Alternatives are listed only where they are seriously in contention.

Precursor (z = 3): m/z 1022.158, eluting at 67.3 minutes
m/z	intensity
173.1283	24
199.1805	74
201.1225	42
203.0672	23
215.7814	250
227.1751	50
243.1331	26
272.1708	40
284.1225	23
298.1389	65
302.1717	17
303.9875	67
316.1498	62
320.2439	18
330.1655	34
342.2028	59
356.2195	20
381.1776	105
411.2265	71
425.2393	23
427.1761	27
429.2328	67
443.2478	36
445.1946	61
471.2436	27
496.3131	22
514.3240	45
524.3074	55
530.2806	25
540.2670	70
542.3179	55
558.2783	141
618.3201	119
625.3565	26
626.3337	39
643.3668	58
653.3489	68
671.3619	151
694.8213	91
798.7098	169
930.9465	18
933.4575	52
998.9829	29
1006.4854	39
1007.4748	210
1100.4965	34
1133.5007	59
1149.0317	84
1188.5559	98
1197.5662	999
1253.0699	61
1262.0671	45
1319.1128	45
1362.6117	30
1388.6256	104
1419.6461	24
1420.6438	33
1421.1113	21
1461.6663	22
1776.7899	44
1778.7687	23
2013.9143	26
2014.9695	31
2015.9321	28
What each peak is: 618.3201 -> y5 | 933.4575 -> y8 +TVD | 1388.6256 -> y12 | 694.8213 -> y12++ | 2013.9143 -> y19 | 1007.4748 -> y19++ | 1100.4965 -> y21++ +GE | 1149.0317 -> y22++ +P | 1197.5662 -> y23++ +P | 1262.0671 -> y24++ +E | 1419.6461 -> y27++ +DSL | 227.1751 -> b2 +LL | 342.2028 -> b3 +D | 429.2328 -> b4 +S | 542.3179 -> b5 +L | 671.3619 -> b6 +E | 1188.5559 -> y23-H2O++ | 1253.0699 -> y24-H2O++ | 411.2265 -> b4-H2O | 524.3074 -> b5-H2O | 653.3489 -> b6-H2O | 199.1805 -> a2 | 514.3240 -> a5 | 643.3668 -> a6 | 173.1283 -> int(SL-CO) | 201.1225 -> int(SL) | 203.0672 -> int(DS) | 243.1331 -> int(LE) | 284.1225 -> int(PGE) | 298.1389 -> int(LDS-H2O) | 316.1498 -> int(LDS) | 330.1655 -> int(SLE) | 381.1776 -> int(EPPG) | 445.1946 -> int(DSLE)
Sequence: LLDSLEPPGEPGPSSSIPENDTVDGREEK [high]
Modified residues: none; Elemental formula: C129H206N34O52; Calculated monoisotopic mass: 3063.4520 Da; Explained intensity: 69%; Cleavages seen: 11 of 28; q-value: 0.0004; Source protein: Trafficking from ER to golgi regulator (TFG, A0A3Q1LKM6); Location: 119-147; Taxon: Bos taurus; Measured neutral mass: 3063.452 Da

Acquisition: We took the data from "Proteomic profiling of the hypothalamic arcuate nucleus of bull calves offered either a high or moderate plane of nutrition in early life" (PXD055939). The sample originates from Bos taurus. The study asks how a high versus moderate plane of nutrition from 2 to 12 weeks of age affects the proteome of the hypothalamic arcuate nucleus in dairy bull calves, in the context of earlier reproductive development. Arcuate nucleus tissue was collected at 12 weeks of age from calves in both diet groups and analysed by label-free proteomics, alongside miRNA and mRNA sequencing. Recorded for this sample: material: hypothalamic arcuate nucleus. Protein cleavage by trypsin. Which instrument and fragmentation? Q Exactive HF and HCD.